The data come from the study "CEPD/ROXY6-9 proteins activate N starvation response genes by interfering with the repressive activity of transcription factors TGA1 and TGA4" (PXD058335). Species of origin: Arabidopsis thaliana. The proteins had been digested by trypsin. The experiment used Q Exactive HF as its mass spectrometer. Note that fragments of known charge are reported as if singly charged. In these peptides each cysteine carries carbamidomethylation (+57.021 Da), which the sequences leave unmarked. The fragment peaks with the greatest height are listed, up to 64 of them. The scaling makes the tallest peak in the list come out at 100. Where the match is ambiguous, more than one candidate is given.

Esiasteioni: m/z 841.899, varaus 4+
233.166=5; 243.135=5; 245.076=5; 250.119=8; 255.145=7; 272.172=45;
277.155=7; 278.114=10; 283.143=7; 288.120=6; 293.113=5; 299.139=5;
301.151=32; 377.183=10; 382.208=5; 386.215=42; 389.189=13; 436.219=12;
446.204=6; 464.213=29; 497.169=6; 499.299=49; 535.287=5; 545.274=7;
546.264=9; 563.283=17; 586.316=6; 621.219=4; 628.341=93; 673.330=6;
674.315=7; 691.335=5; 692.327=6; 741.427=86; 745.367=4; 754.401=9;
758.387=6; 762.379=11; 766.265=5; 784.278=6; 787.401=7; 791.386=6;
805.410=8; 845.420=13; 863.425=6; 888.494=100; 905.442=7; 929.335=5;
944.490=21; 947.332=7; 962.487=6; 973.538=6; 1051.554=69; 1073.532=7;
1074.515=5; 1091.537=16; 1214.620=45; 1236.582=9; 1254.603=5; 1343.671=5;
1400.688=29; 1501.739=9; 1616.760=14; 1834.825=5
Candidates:
1) SVNYVGAATVEYLYSMDTGEYYFLELNPR | very strong, 99%
Chemical formula: C154H222N34O49S; Monoisotopic mass: 3363.5646 Da; Explained intensity: 87%; Cleavages seen: 22 of 28; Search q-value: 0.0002; Precursor neutral mass: 3363.567 Da; Stretches of unproven order: S1-N3, G6-A7, L13-Y14, S15-M16, P28-R29
Fragment matches:
m/z 888.494: y7
m/z 628.341: y5
m/z 741.427: y6
m/z 1051.554: y8
m/z 499.299: y4
m/z 1214.620: y9
m/z 272.172: y2
m/z 386.215: y3
m/z 301.151: b3
m/z 464.213: b4
m/z 1400.688: y11
m/z 944.490: b10-H2O
m/z 563.283: b5
m/z 1091.537: b11
m/z 1616.760: y13
m/z 845.420: b9-H2O
m/z 436.219: a4
m/z 762.379: b8
m/z 377.183: VNY internal
m/z 278.114: NY internal
m/z 1501.739: y12
m/z 1236.582: b12-H2O
m/z 250.119: NY-CO internal
m/z 283.143: b3-H2O
m/z 545.274: b5-H2O
m/z 674.315: b7-NH3
m/z 1073.532: b11-H2O
m/z 255.145: y2-NH3
m/z 277.155: YL internal
m/z 863.425: b9
m/z 692.327: y11-NH3++
m/z 497.169: YSMD internal
m/z 673.330: b7-H2O
m/z 446.204: b4-H2O
m/z 962.487: b10
m/z 288.120: TGE internal
m/z 535.287: a5
m/z 1343.671: y10
m/z 293.113: EY internal
m/z 1254.603: b12
m/z 691.335: b7
m/z 1834.825: y15
m/z 1074.515: b11-NH3
m/z 243.135: LE internal